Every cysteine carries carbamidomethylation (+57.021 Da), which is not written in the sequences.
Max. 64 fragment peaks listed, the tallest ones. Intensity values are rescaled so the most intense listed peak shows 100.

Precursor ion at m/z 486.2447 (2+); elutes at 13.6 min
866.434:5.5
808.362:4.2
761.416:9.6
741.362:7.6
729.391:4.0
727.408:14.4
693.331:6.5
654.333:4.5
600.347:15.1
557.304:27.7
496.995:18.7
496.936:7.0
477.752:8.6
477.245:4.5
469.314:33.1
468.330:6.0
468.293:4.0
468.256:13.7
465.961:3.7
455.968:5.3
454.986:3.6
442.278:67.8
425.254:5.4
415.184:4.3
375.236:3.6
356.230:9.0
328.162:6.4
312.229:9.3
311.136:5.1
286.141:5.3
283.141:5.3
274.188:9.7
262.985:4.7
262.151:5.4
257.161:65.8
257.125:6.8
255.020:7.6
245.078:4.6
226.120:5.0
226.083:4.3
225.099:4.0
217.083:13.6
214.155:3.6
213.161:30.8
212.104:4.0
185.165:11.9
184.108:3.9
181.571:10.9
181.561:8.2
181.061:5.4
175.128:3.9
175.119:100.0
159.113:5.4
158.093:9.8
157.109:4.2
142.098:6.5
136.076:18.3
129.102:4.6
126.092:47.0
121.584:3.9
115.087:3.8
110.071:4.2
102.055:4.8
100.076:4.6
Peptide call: DEK(+42.01)DPK(+42.01)R
ID confidence: good, 90%
Competing matches: none
Elemental formula: C40H66N12O16 | Calculated mass: 970.4720 Da | Cleavages seen: 4 of 6 | Order taken from the database: D1-E2, P5-K6
Peak assignments:
  175.119 y(1)
  442.278 y(3)
  557.304 y(4)
  727.408 y(5)
  245.078 b(2)
  415.184 b(3)
  157.109 y(1)-H2O
  158.093 y(1)-NH3
  425.254 y(3)-NH3
  217.083 a(2)
  102.055 imm(E)
  126.092 imm(K(ac)-NH3)

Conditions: The sample was sourced from Saccharomyces cerevisiae. Experimental condition: material: cells; medium: medium lacking leucine and uracil. Enzyme used for proteolysis: trypsin. The fragmentation method was HCD, and the measurements were made on Orbitrap Eclipse.